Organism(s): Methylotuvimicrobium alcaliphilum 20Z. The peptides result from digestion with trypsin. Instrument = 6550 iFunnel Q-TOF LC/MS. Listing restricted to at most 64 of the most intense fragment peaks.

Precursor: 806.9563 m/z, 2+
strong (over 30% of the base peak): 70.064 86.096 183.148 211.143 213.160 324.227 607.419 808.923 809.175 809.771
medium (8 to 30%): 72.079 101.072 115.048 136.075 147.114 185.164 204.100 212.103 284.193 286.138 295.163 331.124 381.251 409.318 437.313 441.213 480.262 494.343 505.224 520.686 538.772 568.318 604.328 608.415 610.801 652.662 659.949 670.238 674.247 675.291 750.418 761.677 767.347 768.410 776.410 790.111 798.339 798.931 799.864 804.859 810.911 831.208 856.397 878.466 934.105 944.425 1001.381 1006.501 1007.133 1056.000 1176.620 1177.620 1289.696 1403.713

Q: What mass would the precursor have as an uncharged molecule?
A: With 1.00728 as the proton mass, (m/z − 1.00728) × 2 = 1611.898 Da.

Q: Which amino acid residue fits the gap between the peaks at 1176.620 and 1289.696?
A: That is a gap of 113.076, so it matches leucine or isoleucine (L/I) (residue mass 113.084).

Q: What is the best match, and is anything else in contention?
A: LPILGIETATTGEGLK
Match probability: 0.99

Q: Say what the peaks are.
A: 147.114 y1, 604.328 y6, 776.410 y8, 1006.501 y10, 1176.620 y12, 1289.696 y13, 750.418 y15^2, 211.143 b2, 324.227 b3, 437.313 b4, 494.343 b5, 607.419 b6, 183.148 a2, 409.318 a4, 381.251 internal-PILG, 70.064 Imm-P, 86.096 Imm-L/I, 1177.620 y12+i

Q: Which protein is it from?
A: Stringent starvation protein A (MEALZ_0630, G4T0P5), residues 168 to 183.